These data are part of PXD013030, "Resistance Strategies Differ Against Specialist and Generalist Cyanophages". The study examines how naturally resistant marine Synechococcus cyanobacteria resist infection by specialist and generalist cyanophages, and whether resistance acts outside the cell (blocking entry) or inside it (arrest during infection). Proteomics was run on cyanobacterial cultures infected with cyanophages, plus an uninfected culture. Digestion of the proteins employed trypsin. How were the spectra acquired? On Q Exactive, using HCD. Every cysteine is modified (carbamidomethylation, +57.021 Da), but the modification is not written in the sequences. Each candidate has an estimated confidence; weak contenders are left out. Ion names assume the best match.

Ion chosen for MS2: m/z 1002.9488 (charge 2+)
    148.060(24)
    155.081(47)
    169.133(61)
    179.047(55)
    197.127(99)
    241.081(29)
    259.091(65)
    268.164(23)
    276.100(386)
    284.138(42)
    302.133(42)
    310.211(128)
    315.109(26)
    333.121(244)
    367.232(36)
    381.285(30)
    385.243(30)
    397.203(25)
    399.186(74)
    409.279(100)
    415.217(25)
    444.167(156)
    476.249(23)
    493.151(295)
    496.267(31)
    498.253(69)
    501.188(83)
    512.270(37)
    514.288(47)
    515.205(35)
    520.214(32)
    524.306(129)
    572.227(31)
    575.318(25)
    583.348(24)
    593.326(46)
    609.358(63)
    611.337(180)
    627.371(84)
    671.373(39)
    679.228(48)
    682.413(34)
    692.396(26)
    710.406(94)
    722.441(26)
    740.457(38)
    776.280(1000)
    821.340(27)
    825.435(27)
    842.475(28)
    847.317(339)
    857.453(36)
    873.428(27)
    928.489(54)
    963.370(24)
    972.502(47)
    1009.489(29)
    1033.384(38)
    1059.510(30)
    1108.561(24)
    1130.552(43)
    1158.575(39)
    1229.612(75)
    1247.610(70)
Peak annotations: [(179.047, "y1 +C"), (276.100, "y2 +P"), (333.121, "y3 +G"), (493.151, "y4 +C"), (679.228, "y5 +W"), (776.280, "y6 +P"), (847.317, "y7 +A"), (302.133, "b3 +SDV"), (399.186, "b4 +P"), (498.253, "b5 +V"), (611.337, "b6 +L"), (710.406, "b7 +V"), (825.435, "b8 +D"), (972.502, "b9 +F"), (1158.575, "b10 +W"), (1229.612, "b11 +A"), (315.109, "y3-H2O"), (593.326, "b6-H2O"), (692.396, "b7-H2O"), (682.413, "a7"), (155.081, "GP internal"), (169.133, "VP-CO internal"), (197.127, "VP internal"), (284.138, "PW internal"), (310.211, "PVL internal"), (409.279, "VPVL internal"), (444.167, "PWC internal"), (501.188, "PWCG internal"), (515.205, "APWC internal"), (520.214, "DFWA internal"), (524.306, "PVLVD internal"), (671.373, "PVLVDF internal")]
Call: SDVPVLVDFWAPWCGPC (confidence 99%)
Precursor error: -4.0 ppm
Bonds covered: 14 of 16